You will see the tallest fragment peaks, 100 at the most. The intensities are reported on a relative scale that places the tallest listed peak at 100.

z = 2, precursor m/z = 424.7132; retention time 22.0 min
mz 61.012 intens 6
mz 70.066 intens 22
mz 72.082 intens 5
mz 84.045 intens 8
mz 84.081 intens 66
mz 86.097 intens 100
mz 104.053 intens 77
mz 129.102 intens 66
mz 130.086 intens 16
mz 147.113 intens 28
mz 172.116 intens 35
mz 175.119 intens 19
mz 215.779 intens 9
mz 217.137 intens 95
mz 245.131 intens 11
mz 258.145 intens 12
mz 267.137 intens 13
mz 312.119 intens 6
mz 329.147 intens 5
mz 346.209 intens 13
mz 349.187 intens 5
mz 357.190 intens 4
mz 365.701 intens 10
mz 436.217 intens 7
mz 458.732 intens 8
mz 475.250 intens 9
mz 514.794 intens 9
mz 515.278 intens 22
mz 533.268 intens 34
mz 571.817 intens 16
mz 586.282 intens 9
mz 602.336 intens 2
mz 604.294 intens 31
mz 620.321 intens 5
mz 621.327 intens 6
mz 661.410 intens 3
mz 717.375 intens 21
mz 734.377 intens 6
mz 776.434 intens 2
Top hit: MLEEAQK 99%
Mods: none; Calculated monoisotopic mass: 847.4110 Da; Mass error: +1.1 ppm; Share of listed intensity explained: 69%; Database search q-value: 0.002; Taxon: Mus musculus; Precursor neutral mass: 847.412 Da; Residues whose order the peaks leave open: A5-Q6
Peak labels:
* 86.10 = immonium L/I
* 217.14 = a2
* 104.05 = immonium M
* 129.10 = y1-H2O
* 84.08 = immonium K-NH3
* 604.29 = y5
* 147.11 = y1
* 717.38 = y6
* 130.09 = y1-NH3
* 346.21 = y3
* 258.15 = y2-NH3
* 245.13 = b2
* 475.25 = y4
* 586.28 = y5-H2O
* 84.05 = immonium E-H2O
* 329.15 = internal EAQ

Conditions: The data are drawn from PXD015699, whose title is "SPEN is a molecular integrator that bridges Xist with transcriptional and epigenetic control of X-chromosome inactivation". This sample is of Mus musculus origin. The sample: material: nuclear extract; extract: GFP-trap immunoprecipitate. Digestion was done with trypsin. MS instrument: Q Exactive HF-X | fragmentation: HCD.